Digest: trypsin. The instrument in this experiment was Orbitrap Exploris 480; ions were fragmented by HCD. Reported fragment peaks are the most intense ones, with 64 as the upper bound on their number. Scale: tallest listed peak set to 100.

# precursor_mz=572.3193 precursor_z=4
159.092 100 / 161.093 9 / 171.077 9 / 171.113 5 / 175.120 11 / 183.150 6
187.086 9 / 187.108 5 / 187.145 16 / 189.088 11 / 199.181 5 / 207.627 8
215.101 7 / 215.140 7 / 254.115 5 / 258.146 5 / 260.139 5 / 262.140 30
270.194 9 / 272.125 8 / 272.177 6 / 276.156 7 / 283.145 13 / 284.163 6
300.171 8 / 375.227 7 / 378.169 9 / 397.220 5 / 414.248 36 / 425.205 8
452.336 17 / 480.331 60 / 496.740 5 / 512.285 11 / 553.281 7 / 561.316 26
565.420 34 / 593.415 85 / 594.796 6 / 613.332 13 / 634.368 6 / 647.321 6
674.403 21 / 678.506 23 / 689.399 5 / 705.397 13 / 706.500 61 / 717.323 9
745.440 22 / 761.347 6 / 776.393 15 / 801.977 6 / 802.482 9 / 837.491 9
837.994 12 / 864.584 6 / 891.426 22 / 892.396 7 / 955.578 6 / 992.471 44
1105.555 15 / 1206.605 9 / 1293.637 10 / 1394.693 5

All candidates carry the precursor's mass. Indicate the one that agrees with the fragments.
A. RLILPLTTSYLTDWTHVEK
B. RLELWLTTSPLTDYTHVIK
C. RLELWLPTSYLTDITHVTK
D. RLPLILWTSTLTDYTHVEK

D, which is RLPLILWTSTLTDYTHVEK. Compare the matched b and y ions: 7 for A, 1 for B, 1 for C and 18 for D.

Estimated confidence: 0.99
Fragment annotation: imm. W (159.092) | TS-CO internal (161.093) | TS-H2O internal (171.077) | b3-H2O^2 (175.120) | TL-CO internal (187.145) | TS internal (189.088) | TL internal (215.140) | y2-H2O (258.146) | b2 (270.194) | LW-CO internal (272.177) | y2 (276.156) | LW internal (300.171) | y3 (375.227) | a4 (452.336) | b4 (480.331) | y8^2 (496.740) | y4 (512.285) | y9^2 (553.281) | a5 (565.420) | b5 (593.415) | y10-H2O^2 (594.796) | y5 (613.332) | y11^2 (647.321) | a6 (678.506) | b6 (706.500) | y6 (776.393) | y7 (891.426) | y8 (992.471) | y9 (1105.555) | y10 (1206.605) | y11 (1293.637) | y12 (1394.693)
Likely co-fragmented peptide: VDYAPGTGPLALFPAAR/3 at m/z 572.64, with b2 (215.101) | b3 (378.169) | y4 (414.248) | y5 (561.316) | y6 (674.403) | y7 (745.440) | b8 (761.347) | y9 (955.578)